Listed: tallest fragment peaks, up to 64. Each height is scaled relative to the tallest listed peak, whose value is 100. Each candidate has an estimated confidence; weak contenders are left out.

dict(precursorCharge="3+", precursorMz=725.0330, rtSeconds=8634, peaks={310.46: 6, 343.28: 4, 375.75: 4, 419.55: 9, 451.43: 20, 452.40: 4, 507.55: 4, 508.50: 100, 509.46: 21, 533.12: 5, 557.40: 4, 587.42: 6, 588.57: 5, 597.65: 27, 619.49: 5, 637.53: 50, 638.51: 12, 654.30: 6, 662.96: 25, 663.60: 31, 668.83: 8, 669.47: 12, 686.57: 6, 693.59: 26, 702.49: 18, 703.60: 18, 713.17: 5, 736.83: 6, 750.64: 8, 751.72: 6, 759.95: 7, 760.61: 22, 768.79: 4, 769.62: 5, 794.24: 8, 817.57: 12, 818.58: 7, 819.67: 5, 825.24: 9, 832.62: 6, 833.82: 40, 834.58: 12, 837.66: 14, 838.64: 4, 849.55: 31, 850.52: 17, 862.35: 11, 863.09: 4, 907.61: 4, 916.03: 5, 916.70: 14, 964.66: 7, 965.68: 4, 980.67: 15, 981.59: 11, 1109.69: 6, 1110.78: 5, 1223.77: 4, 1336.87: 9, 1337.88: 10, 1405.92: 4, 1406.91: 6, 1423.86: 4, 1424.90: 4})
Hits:
  VENPFDFMENISLEGK[TMTpro] | 0.99
Modified residues: a TMTpro tag on K16
Formula: C91[13C]7H150N20[15N]2O31S
Precursor error: +1.8 ppm
Intensity explained: 66%
Bonds covered: 12 of 15
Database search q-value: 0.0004
From protein: Ribonucleoside-diphosphate reductase subunit M2 (RRM2, P31350)
Location: 343-358
Precursor neutral mass: 2172.077 Da
Ion assignments: 451.43 = y(1) | 508.50 = y(2) | 637.53 = y(3) | 750.64 = y(4) | 837.66 = y(5) | 419.55 = y(5)²⁺ | 533.12 = y(7)²⁺ | 597.65 = y(8)²⁺ | 662.96 = y(9)²⁺ | 736.83 = y(10)²⁺ | 794.24 = y(11)²⁺ | 916.03 = y(13)²⁺ | 343.28 = b(3) | 587.42 = b(5) | 702.49 = b(6) | 849.55 = b(7) | 980.67 = b(8) | 1109.69 = b(9) | 1223.77 = b(10) | 1336.87 = b(11) | 1423.86 = b(12) | 833.82 = b(14)²⁺ | 862.35 = b(15)²⁺ | 619.49 = y(3)-H2O | 759.95 = b(13)-H2O²⁺ | 452.40 = y(1) 13C | 509.46 = y(2) 13C | 638.51 = y(3) 13C | 838.64 = y(5) 13C | 850.52 = b(7) 13C | 981.59 = b(8) 13C | 1110.78 = b(9) 13C | 1337.88 = b(11) 13C | 1424.90 = b(12) 13C

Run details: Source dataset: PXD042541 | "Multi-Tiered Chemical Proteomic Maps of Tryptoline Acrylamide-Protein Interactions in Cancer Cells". The sample was taken from Homo sapiens. Human cancer cells treated with alkynylated stereoprobes; labelled proteins enriched and analysed by multiplexed chemoproteomic LC-MS/MS on Orbitrap Fusion/Eclipse. Experimental condition: strain: Ramos; material: cells. The peptides result from digestion with trypsin. Fragmentation was done with CID. Fragments were measured at unit resolution, so match them within 0.5 m/z.